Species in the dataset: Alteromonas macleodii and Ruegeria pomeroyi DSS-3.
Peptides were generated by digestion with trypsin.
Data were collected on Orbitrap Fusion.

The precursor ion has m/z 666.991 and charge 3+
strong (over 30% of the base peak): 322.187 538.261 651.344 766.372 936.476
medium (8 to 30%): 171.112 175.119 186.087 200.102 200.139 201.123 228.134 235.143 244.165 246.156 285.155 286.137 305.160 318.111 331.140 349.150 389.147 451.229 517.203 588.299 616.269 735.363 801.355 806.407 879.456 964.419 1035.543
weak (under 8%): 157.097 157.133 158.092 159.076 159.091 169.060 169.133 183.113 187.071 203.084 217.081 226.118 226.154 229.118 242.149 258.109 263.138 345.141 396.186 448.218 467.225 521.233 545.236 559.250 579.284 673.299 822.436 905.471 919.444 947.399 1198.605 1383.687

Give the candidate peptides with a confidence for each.
1. ADMAQVGQYVGLDISEFR	very high

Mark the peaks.
157.097 internal VG, 158.092 y1-NH3, 159.076 a2, 169.060 b2-H2O, 171.112 internal GL, 175.119 y1, 183.113 internal IS-H2O, 186.087 internal GQ, 187.071 b2, 200.102 internal AQ, 200.139 internal QV-CO, 201.123 internal IS, 203.084 internal MA, 217.081 internal SE, 226.118 y3²⁺, 228.134 internal QV, 229.118 internal LD, 235.143 internal YV-CO, 263.138 internal YV, 285.155 internal QVG, 286.137 internal GLD, 305.160 y2-NH3, 318.111 b3, 322.187 y2, 331.140 internal MAQ, 349.150 internal GQY, 389.147 b4, 448.218 internal VGQY, 451.229 y3, 517.203 b5, 521.233 y4-NH3, 538.261 y4, 616.269 b6, 651.344 y5, 673.299 b7, 766.372 y6, 801.355 b8, 879.456 y7, 919.444 y8-NH3, 936.476 y8, 947.399 b9-NH3, 964.419 b9, 1035.543 y9, 1198.605 y10, 1383.687 y12

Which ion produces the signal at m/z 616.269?
The signal at m/z 616.269 corresponds to b6, namely the first 6 residues (ADMAQV), charge 1+.

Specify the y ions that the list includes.
y1, y2, y3, y4, y5, y6, y7, y8, y9, y10 and y12.

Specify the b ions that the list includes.
b2, b3, b4, b5, b6, b7, b8 and b9.